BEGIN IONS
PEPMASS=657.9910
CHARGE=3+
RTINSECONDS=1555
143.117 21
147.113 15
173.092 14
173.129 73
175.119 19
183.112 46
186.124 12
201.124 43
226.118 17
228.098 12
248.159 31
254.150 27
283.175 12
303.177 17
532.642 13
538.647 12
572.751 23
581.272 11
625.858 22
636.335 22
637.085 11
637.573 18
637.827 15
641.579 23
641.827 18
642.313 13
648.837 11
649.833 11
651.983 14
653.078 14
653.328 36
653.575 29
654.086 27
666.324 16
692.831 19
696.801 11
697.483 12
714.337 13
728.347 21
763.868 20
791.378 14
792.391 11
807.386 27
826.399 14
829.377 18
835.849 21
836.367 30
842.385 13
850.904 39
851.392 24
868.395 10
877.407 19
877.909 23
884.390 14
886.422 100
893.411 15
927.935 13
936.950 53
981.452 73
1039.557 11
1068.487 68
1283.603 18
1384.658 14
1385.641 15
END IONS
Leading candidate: VTASSAATSKSPSMSTTETK (confident, 99%)
Mods: none; Formula: C79H138N22O34S; From protein: Calpastatin (Cast, P51125); Order not fixed by the main ion series: S9-K10, S13-M14, S15-E18
Fragment assignments: 147.113 y1; 173.092 int. TA; 173.129 a2; 183.112 b2-H2O; 201.124 b2; 248.159 y2; 254.150 b3-H2O; 642.313 y12++; 651.983 precursor-H2O+++; 666.324 y6; 692.831 y13++; 728.347 y14++; 763.868 y15++; 807.386 y16++; 842.385 y17-NH3++; 850.904 y17++; 877.407 y18-H2O++; 877.909 y18-NH3++; 884.390 y8; 886.422 y18++; 927.935 y19-H2O++; 936.950 y19++; 981.452 y9; 1068.487 y10; 1283.603 y12; 1384.658 y13

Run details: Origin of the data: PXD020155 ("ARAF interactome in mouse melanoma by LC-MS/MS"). The sample analysed here came from Mus musculus. Sample details: strain: NRAS-mutated mouse melanoma cells; material: cultured melanoma cells; medium: HAM F-12 with 10% fetal bovine serum; extract: anti-ARAF immunoprecipitation, on-bead tryptic digest. Protein cleavage by trypsin. Acquisition: HCD on Q Exactive HF-X.